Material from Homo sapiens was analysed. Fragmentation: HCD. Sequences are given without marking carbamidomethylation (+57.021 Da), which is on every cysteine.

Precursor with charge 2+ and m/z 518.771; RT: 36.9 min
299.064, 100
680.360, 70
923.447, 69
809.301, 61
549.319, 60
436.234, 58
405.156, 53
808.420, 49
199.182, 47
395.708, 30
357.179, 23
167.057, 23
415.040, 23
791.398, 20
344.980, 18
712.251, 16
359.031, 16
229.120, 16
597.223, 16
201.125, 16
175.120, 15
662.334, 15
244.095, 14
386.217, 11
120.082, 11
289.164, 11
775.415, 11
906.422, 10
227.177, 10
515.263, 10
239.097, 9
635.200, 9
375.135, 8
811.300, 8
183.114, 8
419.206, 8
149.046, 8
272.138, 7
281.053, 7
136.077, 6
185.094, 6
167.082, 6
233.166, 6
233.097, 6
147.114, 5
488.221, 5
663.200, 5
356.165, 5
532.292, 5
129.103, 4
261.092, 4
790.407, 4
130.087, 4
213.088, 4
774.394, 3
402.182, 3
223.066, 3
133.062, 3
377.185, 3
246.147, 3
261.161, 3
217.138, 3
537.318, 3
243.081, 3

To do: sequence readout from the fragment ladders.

Precursor record: m/z 518.771 | charge 2+ | neutral mass 1035.527 Da.

y ions read from the C-terminal end; the starting point is water plus a proton (19.018):
y1 175.120: +156.102 = R
y2 289.164: +114.044 = N
y3 436.234: +147.070 = F
y4 549.319: +113.085 = L/I
y5 680.360: +131.041 = M
y6 808.420: +128.060 = Q
y7 923.447: +115.027 = D
Delta (MH+ - last y): 113.09 = L/I

b ions read from the N-terminal end; the starting point is a proton (1.007):
b2 229.120: +228.113 = tentatively D + L/I, or E + V, or M + P, order unknown
b3 357.179: +128.059 = Q
b4 488.221: +131.042 = M

Spectrum assigned to IDQMIFNR (calc. 1035.517 Da). Caveat: nothing in these steps tells L from I.

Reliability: very strong, 99%
Ion assignments:
ion	m/z
F immonium	120.08
y1	175.12
a2	201.13
b2	229.12
internal IF-28	233.17
internal DQ	244.10
internal IF	261.16
y2-17	272.14
y2	289.16
b3	357.18
internal DQM	375.14
y3-17	419.21
y3	436.23
b4	488.22
y4-17	532.29
y4	549.32
y5	680.36
y6-17	791.40
y6	808.42
y7-17	906.42
y7	923.45